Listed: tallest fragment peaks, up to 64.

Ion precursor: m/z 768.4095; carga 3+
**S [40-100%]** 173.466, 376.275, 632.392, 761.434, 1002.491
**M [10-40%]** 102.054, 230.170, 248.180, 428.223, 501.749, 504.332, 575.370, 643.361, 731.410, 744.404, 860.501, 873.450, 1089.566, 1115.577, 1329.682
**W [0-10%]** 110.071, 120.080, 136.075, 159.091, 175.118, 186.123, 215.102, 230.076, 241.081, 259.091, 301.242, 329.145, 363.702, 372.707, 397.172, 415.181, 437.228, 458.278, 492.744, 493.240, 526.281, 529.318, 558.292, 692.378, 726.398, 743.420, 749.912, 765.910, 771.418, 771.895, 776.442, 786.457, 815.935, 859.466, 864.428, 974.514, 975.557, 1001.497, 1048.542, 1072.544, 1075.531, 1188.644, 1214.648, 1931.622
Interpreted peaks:
ion	m/z
Imm-E	102.05
int(VD)	215.10
int(DN)	230.08
tag ion	230.17
int(EE-18)	241.08
int(EE)	259.09
int(VDN)	329.15
y5-17^2+	372.71
y1	376.28
b2	458.28
y2	504.33
b3	529.32
y3	575.37
y4	632.39
b4	643.36
b5-18	726.40
y5-18	743.42
b5	744.40
y5	761.43
y12-17^2+	771.90
y6	860.50
b6	873.45
b7	1002.49
y8-17	1072.54
y8	1089.57
b8	1115.58
y9	1188.64
b9	1214.65
b10	1329.68
Leading candidate: [TMT6plex]-IDANTEEIVDNVEGAQK[TMT6plex] [0.99]
Modified residues: a TMT 6/10/11-plex tag on the N-terminus and a TMT 6/10/11-plex tag on K17
Chemical formula: C92[13C]8H165N23[15N]2O36
Monoisotopic mass: 2302.2058 Da
Precursor error: +0.4 ppm
Bond coverage: 15 of 16
Protein: t-SNARE coiled-coil homology domain-containing protein (CTHT_0011500, G0S0W7)
Residues whose order the peaks leave open: I1-D2

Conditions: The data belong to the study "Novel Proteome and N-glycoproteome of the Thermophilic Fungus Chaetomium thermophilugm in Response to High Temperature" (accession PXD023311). This one is from Thermochaetoides thermophila. Proteins were proteolysed with trypsin. Instrument = Q Exactive Plus; fragmentation = HCD.